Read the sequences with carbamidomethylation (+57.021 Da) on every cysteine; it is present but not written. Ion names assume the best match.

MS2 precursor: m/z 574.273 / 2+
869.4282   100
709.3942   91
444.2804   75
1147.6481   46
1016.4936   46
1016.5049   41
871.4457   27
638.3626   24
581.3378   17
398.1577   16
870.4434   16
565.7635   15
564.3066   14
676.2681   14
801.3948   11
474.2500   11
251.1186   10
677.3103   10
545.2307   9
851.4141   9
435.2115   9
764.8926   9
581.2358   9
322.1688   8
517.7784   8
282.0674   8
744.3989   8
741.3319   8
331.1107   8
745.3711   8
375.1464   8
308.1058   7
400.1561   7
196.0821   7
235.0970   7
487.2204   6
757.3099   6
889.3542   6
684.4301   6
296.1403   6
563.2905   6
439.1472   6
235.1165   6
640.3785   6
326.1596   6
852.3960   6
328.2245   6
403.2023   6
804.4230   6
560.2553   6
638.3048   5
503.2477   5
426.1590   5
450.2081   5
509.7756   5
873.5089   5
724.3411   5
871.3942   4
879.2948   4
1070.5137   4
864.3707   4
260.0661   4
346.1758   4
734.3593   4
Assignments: 235.1165: int(HP), 251.1186: a2, 308.1058: int(FC), 435.2115: y8++, 439.1472: b3, 444.2804: y4, 564.3066: y5-NH3, 565.7635: prec-NH3++, 581.3378: y5, 638.3626: y6, 709.3942: y7, 851.4141: y8-H2O, 852.3960: y8-NH3, 869.4282: y8, 1016.4936: y9
Candidate: MFCAGHPSLK
Estimated probability: 0.99
Close rivals: none
Modifications: only the fixed ones | Calculated monoisotopic mass: 1146.5314 Da | Matched intensity: 50% | Bond coverage: 6 of 9 | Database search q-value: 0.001 | Protein: Complement C1r subcomponent (C1R, P00736) | Protein's organism: Homo sapiens | Neutral mass: 1146.531 Da | Peptide ends: one end was not made by the enzyme | Order taken from the database: P7-K10

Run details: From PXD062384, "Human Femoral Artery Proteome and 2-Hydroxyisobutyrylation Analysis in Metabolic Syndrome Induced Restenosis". Species of origin: Homo sapiens. Proteins were digested with trypsin. MS instrument: timsTOF Pro. The software merged each recognised isotope cluster into one peak at charge 1.